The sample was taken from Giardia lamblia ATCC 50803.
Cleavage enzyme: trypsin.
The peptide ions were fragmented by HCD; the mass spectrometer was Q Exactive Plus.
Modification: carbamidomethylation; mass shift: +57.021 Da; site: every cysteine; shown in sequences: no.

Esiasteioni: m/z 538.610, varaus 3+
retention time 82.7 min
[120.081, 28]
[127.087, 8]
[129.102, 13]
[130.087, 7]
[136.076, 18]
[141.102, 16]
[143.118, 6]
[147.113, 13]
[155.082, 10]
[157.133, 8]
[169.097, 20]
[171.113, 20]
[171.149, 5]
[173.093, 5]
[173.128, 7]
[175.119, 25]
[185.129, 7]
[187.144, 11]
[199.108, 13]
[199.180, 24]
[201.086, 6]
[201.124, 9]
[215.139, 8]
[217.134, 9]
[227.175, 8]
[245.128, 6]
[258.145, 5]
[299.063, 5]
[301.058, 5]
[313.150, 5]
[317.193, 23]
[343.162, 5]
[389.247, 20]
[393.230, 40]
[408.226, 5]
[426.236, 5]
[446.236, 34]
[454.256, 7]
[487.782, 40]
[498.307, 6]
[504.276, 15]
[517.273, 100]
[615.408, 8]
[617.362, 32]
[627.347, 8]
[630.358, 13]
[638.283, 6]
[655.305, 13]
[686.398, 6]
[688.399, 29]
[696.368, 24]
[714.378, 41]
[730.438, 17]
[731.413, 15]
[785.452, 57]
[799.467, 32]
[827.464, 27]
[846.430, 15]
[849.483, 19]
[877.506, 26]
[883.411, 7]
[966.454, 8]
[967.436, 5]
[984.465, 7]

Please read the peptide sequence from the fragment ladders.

The precursor at m/z 538.610, charge 3+, has a neutral mass of 1612.808 Da.

We read the y series from the C-terminus, starting from water plus a proton (19.018):
y1 175.119: +156.101 = R
y3 317.193: +142.074 = perhaps A + A
y4 446.236: +129.043 = E
y5 517.273: +71.037 = A
y6 630.358: +113.085 = L/I
y8 846.430: +216.072 = possibly D + T, or E + S (order not shown)
The last y ion falls 767.39 short of MH+, which corresponds to unidentified residues

b-ion series, N-terminus onward, starting at 1.007 (a proton):
b2 155.082: +154.075 = possibly G + P (order not shown)
b4 313.150: +158.068 = possibly A + S, or G + T (order not shown)
b5 426.236: +113.086 = L/I
b7 655.305: +229.069 = possibly D + N (order not shown)
b9 883.411: +228.106 = possibly D + L/I, or E + V, or M + P (order not shown)
b10 984.465: +101.054 = T

The complement of y 846.430 lies 113.09 from b 655.305: L/I
The complement of y 846.430 lies 115.02 from b 883.411: D

Putting the steps together: <gap 154.075><gap 158.068>L<gap 229.069>LDTLAE<gap 142.074>R. This is not a full sequence. Any L could be I.

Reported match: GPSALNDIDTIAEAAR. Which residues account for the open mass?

154.075 Da is GP, whose residues add up to 154.074.
158.068 Da is SA, whose residues add up to 158.069.
229.069 Da is ND, whose residues add up to 229.070.
142.074 Da is AA, whose residues add up to 142.074.
Peptide mass: 1612.806 Da (calculated).

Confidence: 0.99
Assigned peaks: 127.087 -> a(2)+; 155.082 -> b(2)+; 175.119 -> y(1)+; 313.150 -> b(4)+; 317.193 -> y(3)+; 343.162 -> int(LND); 408.226 -> b(5)-H2O+; 426.236 -> b(5)+; 446.236 -> y(4)+; 517.273 -> y(5)+; 630.358 -> y(6)+; 638.283 -> b(7)-NH3+; 655.305 -> b(7)+; 714.378 -> y(7)-NH3+; 846.430 -> y(8)+; 883.411 -> b(9)+; 966.454 -> b(10)-H2O+; 967.436 -> b(10)-NH3+; 984.465 -> b(10)+